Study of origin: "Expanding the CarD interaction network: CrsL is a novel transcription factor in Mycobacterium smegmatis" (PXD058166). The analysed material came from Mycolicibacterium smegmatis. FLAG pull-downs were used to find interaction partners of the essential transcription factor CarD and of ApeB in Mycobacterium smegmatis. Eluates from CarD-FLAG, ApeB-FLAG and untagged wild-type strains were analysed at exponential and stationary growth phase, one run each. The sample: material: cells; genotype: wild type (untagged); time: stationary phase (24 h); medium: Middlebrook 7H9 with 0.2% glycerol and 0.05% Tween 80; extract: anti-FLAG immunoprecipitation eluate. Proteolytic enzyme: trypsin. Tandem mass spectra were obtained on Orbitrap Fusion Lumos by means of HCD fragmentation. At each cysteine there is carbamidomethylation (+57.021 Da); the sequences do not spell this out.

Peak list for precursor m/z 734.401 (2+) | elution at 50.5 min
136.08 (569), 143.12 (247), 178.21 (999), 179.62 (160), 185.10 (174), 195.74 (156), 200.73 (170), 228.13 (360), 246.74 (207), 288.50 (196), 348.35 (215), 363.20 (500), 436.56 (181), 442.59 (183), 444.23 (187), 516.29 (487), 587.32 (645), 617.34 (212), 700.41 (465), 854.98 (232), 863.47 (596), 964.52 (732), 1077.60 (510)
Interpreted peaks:
- 516.29: y5
- 587.32: y6 +A
- 700.41: y7 +L
- 863.47: y8 +Y
- 964.52: y9 +T
- 1077.60: y10 +L
- 228.13: b3 +AVG
- 143.12: a2
- 136.08: immonium Y
Likeliest peptide: AVGYLTYLAGNAVR (99%)
Modified residues: none
Calculated monoisotopic mass: 1466.7882 Da
Explained intensity: 55%
Bonds covered: 7 of 13
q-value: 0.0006
Cleavage: one end was not made by the enzyme
Residues whose order the peaks leave open: A1-G3, G10-R14